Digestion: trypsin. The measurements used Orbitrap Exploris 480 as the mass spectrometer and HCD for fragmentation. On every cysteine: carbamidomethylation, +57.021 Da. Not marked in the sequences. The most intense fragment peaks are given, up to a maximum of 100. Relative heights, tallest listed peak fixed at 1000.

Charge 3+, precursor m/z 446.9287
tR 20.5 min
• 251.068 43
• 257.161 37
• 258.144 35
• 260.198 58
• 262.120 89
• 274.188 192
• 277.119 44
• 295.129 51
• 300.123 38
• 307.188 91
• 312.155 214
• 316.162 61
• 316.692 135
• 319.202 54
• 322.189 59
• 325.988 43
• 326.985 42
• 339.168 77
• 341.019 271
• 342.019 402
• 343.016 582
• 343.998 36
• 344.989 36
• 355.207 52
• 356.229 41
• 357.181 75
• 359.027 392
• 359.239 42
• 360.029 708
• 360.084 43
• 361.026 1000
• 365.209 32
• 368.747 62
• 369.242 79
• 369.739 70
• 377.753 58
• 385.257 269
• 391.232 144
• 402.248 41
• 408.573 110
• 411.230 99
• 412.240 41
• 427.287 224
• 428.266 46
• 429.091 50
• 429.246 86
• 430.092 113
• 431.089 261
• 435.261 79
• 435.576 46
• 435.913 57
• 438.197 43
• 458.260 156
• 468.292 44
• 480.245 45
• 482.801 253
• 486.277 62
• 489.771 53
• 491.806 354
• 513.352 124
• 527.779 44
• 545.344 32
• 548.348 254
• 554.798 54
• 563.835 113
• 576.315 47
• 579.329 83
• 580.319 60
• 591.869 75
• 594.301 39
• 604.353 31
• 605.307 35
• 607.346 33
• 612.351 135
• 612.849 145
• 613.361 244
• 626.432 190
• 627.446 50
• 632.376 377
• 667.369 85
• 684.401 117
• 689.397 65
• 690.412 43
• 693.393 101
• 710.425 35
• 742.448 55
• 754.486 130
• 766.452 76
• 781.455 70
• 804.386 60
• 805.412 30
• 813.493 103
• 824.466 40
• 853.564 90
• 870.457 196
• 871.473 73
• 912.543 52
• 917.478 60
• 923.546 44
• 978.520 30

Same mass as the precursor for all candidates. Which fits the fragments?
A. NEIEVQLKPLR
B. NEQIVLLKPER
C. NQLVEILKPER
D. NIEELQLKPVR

A, which is NEIEVQLKPLR. Matched ions (b and y): 10 for A, 1 for B, 0 for C and 5 for D.

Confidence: 99%
Labelled peaks: b3-H2O at 339.168, b3 at 357.181, y6-NH3²⁺ at 369.242, y6²⁺ at 377.753, y3 at 385.257, y7²⁺ at 427.287, y8-H2O²⁺ at 482.801, y8²⁺ at 491.806, y4 at 513.352, y9²⁺ at 548.348, y10-NH3²⁺ at 604.353, y5 at 626.432, y6 at 754.486, y7 at 853.564
Likely co-fragmented peptide: LSSQVNEILHAK [z=3] - y3 at 355.207, y4 at 468.292, y6 at 710.425, y7 at 824.466